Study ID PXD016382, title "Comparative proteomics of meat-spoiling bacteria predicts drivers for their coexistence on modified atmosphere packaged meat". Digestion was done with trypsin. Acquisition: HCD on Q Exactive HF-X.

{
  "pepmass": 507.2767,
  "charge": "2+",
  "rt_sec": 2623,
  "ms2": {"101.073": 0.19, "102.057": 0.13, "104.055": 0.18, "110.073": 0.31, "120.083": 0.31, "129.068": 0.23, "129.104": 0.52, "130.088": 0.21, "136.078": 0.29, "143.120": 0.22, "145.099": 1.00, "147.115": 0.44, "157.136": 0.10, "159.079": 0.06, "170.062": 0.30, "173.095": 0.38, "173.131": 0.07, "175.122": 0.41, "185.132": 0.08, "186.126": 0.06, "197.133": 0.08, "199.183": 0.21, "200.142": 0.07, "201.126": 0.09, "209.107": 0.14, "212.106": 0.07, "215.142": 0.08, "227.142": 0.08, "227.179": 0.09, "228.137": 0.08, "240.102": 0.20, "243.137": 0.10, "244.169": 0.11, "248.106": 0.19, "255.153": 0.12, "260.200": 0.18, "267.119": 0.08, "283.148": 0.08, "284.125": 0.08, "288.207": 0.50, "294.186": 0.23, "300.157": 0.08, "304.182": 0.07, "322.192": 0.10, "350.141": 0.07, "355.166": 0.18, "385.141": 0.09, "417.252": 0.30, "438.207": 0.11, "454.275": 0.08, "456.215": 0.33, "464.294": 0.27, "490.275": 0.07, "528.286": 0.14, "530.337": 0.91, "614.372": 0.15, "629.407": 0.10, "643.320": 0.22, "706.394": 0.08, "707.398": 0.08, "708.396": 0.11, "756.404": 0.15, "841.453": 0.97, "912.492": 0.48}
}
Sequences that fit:
#1 TAN[Ammonia-loss]DVLEIR (confidence 0.75)
#2 other (confidence 0.25)
Neutral mass: 1012.539 Da
Ion assignments:
175.12 → y(1)
288.21 → y(2)
417.25 → y(3)
530.34 → y(4)
629.41 → y(5)
841.45 → y(7)
912.49 → y(8)
173.10 → b(2)
385.14 → b(4)
145.10 → a(2)
102.06 → Imm-E